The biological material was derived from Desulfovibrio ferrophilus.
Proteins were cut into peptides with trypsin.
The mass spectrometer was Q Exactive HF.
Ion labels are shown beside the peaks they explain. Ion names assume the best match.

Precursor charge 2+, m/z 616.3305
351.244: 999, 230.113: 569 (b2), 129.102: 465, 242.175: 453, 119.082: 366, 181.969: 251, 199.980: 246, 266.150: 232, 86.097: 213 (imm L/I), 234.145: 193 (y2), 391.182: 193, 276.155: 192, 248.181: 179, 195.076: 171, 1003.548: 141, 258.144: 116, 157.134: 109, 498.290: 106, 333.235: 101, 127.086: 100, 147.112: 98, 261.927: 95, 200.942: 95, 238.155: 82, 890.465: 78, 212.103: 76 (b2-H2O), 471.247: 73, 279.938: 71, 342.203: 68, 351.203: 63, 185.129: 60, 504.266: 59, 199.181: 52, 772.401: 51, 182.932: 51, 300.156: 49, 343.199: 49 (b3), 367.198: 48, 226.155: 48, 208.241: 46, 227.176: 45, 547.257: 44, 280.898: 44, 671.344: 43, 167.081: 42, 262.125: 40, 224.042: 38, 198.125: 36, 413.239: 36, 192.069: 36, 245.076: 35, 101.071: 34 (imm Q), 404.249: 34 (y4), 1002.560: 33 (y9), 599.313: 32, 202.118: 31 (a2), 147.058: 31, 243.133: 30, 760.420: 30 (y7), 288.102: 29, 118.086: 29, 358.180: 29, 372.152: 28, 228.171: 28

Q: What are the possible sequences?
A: TQLEQDLAVKS
ID confidence: 0.98